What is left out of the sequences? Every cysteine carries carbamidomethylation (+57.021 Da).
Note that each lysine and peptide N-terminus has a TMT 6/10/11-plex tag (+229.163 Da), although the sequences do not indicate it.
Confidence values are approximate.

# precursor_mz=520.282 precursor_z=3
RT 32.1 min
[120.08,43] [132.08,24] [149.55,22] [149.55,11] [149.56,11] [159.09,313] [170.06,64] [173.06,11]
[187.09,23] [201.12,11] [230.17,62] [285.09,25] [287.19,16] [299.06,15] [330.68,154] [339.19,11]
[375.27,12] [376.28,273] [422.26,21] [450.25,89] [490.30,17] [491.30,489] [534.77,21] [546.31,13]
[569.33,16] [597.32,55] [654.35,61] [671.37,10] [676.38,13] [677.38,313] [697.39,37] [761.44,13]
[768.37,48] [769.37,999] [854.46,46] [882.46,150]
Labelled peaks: 376.28 y1 +K, 491.30 y2 +D, 677.38 y3 +W, 339.19 y3++, 287.19 b1 +G, 450.25 b2 +Y, 597.32 b3 +F, 654.35 b4 +G, 769.37 b5 +D, 882.46 b6 +I, 330.68 y3-NH3++, 422.26 a2, 569.33 a3, 854.46 a6, 173.06 int. GD, 120.08 imm(F), 159.09 imm(W), 230.17 whole tag
Proposed peptides:
1. GYFGDIWDK (very high, 99%)
Formula: C69[13C]8H109N13[15N]2O19 | Theoretical neutral mass: 1557.8233 Da | Explained intensity: 89% | Bonds covered: 8 of 8 | Source protein: Fatty-acid amide hydrolase 1 (FAAH, O00519) | Residues: 525-533 | Protein's organism: Homo sapiens | Order not shown by the fragments: none

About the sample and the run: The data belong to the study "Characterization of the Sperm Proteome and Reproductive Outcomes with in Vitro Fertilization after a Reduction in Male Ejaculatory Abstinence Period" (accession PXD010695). The sample analysed here came from Homo sapiens. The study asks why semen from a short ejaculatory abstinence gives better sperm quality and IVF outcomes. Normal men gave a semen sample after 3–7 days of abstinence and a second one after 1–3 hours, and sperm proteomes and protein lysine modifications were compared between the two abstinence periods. Sample conditions: material: sperm from semen; clinical group: normal. Proteolysis: trypsin. Run on Orbitrap Fusion, fragmented with HCD.